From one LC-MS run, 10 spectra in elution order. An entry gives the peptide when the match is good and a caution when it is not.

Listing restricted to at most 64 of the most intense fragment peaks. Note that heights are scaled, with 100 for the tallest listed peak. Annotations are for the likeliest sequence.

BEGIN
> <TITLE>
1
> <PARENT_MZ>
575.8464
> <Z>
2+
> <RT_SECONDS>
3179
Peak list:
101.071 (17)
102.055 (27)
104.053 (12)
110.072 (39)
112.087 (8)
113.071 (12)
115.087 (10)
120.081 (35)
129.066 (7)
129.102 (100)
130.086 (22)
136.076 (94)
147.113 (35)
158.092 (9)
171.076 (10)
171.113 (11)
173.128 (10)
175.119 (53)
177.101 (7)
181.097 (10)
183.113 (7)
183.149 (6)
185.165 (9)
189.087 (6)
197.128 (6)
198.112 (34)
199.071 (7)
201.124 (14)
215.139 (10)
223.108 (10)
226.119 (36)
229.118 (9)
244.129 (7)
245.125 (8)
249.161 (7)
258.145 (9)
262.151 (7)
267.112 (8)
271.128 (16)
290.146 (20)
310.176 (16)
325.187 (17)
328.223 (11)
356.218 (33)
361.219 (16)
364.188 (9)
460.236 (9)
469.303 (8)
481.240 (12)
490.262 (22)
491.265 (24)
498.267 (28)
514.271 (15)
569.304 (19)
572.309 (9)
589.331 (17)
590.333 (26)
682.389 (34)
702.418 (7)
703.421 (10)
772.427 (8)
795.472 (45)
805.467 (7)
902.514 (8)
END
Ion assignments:
ion	m/z
y1	175.119
y5	682.389
y6	795.472
b3	356.218
b4	469.303
y1-NH3	158.092
a3	328.223
imm. E	102.055
imm. H	110.072
imm. R-NH3	112.087
Interpretation: LLELEKHIR
ID confidence: 70%
Precursor neutral mass: 1149.678 Da

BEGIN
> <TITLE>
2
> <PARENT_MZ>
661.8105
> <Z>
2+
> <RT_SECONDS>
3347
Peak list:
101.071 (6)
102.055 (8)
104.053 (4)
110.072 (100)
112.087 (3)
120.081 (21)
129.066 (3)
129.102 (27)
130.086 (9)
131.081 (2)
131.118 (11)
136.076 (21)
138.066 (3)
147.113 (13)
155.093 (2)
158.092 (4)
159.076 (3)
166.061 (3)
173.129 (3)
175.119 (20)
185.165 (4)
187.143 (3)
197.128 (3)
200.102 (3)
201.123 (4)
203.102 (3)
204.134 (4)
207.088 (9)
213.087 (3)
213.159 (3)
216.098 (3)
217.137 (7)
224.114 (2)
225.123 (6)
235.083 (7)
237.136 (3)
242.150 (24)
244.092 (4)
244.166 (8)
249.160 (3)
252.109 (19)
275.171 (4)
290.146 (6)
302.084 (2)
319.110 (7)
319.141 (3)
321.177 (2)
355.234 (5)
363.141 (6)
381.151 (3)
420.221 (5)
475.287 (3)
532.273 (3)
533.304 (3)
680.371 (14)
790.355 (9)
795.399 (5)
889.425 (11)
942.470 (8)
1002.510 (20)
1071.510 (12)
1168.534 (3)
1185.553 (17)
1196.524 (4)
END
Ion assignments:
ion	m/z
y1	175.119
y4	420.221
y5	533.304
y6	680.371
y7	795.399
y8	942.470
y9	1071.510
y10	1185.553
b2	252.109
b3	381.151
y1-NH3	158.092
y10-NH3	1168.534
b2-NH3	235.083
b3-H2O	363.141
a2	224.114
int GT-CO	131.081
int GT	159.076
int IS-CO	173.129
int IS	201.123
int NE-CO	216.098
int NE	244.092
imm. E	102.055
imm. H	110.072
imm. R-NH3	112.087
imm. F	120.081
Interpretation: HNEFDFISGTR
ID confidence: 99%
Formula: C58H83N17O19
Monoisotopic mass: 1321.6051 Da
Explained intensity: 51%
Bond coverage: 8 of 10
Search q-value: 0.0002
Precursor neutral mass: 1321.606 Da

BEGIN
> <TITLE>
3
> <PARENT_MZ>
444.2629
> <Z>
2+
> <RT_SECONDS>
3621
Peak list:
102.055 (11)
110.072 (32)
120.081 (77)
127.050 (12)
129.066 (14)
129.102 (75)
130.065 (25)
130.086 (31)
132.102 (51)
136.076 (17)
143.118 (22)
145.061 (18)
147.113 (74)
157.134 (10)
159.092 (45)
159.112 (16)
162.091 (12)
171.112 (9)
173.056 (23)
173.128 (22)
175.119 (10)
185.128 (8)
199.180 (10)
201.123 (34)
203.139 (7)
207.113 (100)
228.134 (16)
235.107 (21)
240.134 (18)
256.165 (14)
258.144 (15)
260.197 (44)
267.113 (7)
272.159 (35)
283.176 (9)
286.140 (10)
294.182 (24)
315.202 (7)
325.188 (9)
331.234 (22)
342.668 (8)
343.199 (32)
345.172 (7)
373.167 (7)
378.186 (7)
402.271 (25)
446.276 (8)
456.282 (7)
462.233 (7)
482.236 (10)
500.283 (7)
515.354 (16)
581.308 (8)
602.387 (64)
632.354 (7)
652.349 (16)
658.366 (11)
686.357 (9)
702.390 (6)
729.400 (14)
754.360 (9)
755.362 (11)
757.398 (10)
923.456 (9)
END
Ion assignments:
ion	m/z
y1	147.113
y2	260.197
b2	171.112
b3	272.159
b4	343.199
b5	456.282
y1-H2O	129.102
y1-NH3	130.086
b4-H2O	325.188
a2	143.118
a4	315.202
Interpretation: GITALDGLK
ID confidence: 75%
Precursor neutral mass: 886.511 Da

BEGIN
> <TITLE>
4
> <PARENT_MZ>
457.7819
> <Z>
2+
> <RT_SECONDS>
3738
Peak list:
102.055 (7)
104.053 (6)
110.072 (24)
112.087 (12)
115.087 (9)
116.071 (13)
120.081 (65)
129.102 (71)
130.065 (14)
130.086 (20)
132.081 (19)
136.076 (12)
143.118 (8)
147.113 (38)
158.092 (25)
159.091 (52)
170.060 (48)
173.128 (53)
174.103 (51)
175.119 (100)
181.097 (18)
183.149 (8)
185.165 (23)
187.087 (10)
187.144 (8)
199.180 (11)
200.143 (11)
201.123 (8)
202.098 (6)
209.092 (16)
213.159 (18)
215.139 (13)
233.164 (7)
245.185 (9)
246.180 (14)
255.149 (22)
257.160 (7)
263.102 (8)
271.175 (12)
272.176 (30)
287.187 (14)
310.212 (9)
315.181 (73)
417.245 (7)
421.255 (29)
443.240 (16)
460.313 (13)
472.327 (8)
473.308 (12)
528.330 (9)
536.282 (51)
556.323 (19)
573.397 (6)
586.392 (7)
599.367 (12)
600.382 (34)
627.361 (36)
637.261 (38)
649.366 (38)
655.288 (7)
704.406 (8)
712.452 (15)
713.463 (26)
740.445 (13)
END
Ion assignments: no ion series assigned
Interpretation: unknown
Precursor neutral mass: 913.549 Da

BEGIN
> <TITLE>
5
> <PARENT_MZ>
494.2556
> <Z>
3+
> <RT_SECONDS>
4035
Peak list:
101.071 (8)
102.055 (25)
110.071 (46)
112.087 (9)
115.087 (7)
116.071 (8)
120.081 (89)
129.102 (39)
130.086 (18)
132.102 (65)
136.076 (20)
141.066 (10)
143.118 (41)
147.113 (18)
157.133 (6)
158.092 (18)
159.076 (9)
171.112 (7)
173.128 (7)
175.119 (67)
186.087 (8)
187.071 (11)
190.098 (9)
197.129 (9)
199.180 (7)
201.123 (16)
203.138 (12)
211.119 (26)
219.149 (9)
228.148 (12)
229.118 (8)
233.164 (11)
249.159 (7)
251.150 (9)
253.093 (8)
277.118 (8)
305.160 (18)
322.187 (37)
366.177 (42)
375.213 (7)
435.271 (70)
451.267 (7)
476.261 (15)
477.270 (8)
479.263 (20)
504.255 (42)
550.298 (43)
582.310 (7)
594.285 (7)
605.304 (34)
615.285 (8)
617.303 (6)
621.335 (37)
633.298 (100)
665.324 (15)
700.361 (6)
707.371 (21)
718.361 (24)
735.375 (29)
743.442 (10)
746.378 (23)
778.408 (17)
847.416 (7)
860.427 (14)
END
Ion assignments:
ion	m/z
y1	175.119
y2	322.187
y3	435.271
y4	550.298
y5	621.335
y6	735.375
b2	228.148
b3	375.213
b4	504.255
b5	633.298
b6	746.378
b7	860.427
y1-NH3	158.092
y2-NH3	305.160
b2-NH3	211.119
b5-H2O	615.285
a4	476.261
a5	605.304
int AD-CO	159.076
int NA	186.087
int AD	187.071
int DL-CO	201.123
int DL	229.118
int FE	277.118
imm. E	102.055
imm. R-NH3	112.087
imm. F	120.081
Interpretation: ARFEELNADLFR
ID confidence: 99%
Formula: C66H101N19O20
Monoisotopic mass: 1479.7470 Da
Explained intensity: 58%
Bond coverage: 10 of 11
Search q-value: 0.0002
Precursor neutral mass: 1479.745 Da

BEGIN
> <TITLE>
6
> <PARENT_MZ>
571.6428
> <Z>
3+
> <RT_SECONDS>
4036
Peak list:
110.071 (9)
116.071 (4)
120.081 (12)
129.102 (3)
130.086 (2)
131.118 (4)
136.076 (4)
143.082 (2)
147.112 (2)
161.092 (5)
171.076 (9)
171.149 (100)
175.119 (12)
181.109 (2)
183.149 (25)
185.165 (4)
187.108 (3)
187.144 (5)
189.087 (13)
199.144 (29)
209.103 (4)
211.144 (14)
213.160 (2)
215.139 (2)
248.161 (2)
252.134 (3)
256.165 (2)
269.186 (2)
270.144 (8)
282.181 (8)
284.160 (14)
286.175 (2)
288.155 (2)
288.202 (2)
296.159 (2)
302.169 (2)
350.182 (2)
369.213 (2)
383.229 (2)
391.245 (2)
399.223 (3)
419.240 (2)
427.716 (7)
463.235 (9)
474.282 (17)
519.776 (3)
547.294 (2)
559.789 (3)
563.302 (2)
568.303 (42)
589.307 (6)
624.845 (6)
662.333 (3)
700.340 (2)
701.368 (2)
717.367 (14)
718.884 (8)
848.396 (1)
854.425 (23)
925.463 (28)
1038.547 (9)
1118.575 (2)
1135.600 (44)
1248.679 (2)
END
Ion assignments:
ion	m/z
y1	175.119
y2	288.202
y3	474.282
b2	209.103
b8	854.425
b8++	427.716
b9	925.463
b9++	463.235
a2	181.109
imm. H	110.071
Interpretation: HALMSGTRAWKWLR
ID confidence: 90%
Formula: C78H121N25O17S
Monoisotopic mass: 1711.9093 Da
Explained intensity: 20%
Bond coverage: 6 of 13
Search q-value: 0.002
Precursor neutral mass: 1711.907 Da

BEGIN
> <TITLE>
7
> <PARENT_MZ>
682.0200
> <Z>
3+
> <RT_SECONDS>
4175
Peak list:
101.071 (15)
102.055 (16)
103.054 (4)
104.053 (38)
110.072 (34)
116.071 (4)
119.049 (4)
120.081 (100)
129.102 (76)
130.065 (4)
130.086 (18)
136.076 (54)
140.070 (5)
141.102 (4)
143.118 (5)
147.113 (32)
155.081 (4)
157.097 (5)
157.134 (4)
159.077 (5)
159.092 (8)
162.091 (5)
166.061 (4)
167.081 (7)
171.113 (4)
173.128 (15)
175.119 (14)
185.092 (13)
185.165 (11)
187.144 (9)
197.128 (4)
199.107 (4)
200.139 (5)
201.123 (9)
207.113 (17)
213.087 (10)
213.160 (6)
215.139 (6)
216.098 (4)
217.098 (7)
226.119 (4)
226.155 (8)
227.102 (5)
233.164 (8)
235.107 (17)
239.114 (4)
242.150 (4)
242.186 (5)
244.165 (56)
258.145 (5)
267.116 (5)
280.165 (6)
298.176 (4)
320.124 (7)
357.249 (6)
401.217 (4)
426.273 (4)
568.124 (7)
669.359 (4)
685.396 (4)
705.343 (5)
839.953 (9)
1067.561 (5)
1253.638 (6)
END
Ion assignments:
ion	m/z
y1	147.113
y2	244.165
y3	357.249
y12	1253.638
y16++	839.953
b2	235.107
y1-H2O	129.102
y1-NH3	130.086
y2-H2O	226.155
b2-H2O	217.098
a2	207.113
int GP	155.081
int PS-CO	157.097
int PS-H2O	167.081
int SL-CO	173.128
int PS	185.092
int PE-CO	199.107
int SL	201.123
int PE	227.102
int LK	242.186
int PSL-H2O	280.165
int PSL	298.176
int PSLK	426.273
imm. E	102.055
imm. M	104.053
imm. F	120.081
Interpretation: FSMPSLKGEGPEVDVNLPK
ID confidence: 90%
Formula: C91H146N22O29S
Monoisotopic mass: 2043.0347 Da
Explained intensity: 62%
Bond coverage: 6 of 18
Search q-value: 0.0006
Precursor neutral mass: 2043.038 Da

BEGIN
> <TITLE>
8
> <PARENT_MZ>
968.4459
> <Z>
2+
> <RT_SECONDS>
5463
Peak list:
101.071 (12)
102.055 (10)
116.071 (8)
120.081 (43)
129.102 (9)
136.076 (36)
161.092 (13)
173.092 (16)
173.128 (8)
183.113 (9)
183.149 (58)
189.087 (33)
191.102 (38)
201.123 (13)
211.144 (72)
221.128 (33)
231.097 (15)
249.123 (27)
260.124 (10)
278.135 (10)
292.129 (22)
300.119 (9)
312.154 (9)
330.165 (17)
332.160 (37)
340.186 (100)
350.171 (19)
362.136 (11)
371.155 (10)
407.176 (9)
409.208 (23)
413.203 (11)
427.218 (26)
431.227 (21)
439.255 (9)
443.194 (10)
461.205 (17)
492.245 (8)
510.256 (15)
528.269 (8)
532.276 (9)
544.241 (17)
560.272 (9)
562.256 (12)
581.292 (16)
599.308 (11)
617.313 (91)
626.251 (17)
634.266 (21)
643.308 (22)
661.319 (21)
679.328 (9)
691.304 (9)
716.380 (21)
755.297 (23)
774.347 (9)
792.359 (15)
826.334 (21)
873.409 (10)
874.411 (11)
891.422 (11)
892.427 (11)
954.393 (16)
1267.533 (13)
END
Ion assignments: no ion series assigned
Interpretation: no peptide assigned
Precursor neutral mass: 1934.877 Da

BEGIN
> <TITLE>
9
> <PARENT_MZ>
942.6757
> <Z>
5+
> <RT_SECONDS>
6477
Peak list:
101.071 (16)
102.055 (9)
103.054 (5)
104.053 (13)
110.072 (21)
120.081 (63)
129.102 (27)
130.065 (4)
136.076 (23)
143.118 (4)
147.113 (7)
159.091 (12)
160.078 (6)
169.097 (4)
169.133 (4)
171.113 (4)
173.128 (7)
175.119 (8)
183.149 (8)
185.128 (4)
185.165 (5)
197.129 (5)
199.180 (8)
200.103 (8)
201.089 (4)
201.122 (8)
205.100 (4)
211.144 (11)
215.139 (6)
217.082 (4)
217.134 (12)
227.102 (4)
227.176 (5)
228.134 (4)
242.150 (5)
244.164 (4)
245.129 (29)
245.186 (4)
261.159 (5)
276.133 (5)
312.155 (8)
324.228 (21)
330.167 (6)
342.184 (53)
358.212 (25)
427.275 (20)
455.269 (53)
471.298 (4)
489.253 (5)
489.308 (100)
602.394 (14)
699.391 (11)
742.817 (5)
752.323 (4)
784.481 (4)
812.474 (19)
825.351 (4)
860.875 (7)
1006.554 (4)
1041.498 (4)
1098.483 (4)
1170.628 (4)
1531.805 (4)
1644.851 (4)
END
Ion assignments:
ion	m/z
y1	175.119
y8	1006.554
y12	1531.805
y13	1644.851
b2	227.102
b14++	825.351
b15++	860.875
b19++	1098.483
b13-H2O++	742.817
int VET-H2O	312.155
int VET	330.167
imm. Q	101.071
imm. E	102.055
imm. M	104.053
imm. H	110.072
imm. F	120.081
imm. Y	136.076
Interpretation: PEEVHHGEEEVETFAFQAEIAQLMSLIINTFYSNKEIFLR
ID confidence: 60%
Precursor neutral mass: 4708.342 Da

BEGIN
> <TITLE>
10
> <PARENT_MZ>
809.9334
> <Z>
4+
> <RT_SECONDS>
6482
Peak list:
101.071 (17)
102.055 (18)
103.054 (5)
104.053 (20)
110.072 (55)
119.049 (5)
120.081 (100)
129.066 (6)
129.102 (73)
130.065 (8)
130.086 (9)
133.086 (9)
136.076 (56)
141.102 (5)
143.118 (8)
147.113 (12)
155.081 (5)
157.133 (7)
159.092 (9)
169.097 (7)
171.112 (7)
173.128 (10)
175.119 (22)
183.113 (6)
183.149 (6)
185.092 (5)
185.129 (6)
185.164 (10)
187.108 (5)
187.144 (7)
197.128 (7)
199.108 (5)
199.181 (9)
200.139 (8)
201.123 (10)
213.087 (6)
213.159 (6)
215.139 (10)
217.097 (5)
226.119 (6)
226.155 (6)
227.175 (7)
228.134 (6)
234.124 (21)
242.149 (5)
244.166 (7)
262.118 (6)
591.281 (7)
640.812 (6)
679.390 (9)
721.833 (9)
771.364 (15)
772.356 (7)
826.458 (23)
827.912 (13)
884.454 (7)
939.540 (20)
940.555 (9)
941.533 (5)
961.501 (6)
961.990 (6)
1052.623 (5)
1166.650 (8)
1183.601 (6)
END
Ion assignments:
ion	m/z
y1	175.119
y5	679.390
y6	826.458
y7	939.540
y8	1052.623
b2	262.118
b12++	721.833
b13++	771.364
b14++	827.912
b15++	884.454
b17-H2O++	961.501
b17-NH3++	961.990
a2	234.124
int LA-CO	157.133
int LS-CO	173.128
int LS-H2O	183.113
int LA	185.129
int VL-CO	185.164
int LL-CO	199.181
int NL-CO	200.139
int LS	201.123
int VL	213.159
int LL	227.175
int NL	228.134
imm. Q	101.071
imm. E	102.055
imm. M	104.053
imm. H	110.072
imm. F	120.081
Interpretation: NFSDEIRHNLSEVLLATMNILFTQFKR
ID confidence: 90%
Formula: C145H230N40O42S
Monoisotopic mass: 3235.6812 Da
Explained intensity: 56%
Bond coverage: 10 of 26
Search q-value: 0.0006
Precursor neutral mass: 3235.704 Da

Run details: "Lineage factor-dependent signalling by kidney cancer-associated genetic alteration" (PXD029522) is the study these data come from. Taxonomy: Homo sapiens. Experimental condition: material: cells; health: clear cell renal cell carcinoma; treatment: anti-HIF2A pull-down. Digest: trypsin. Spectra were recorded on Q Exactive using HCD fragmentation.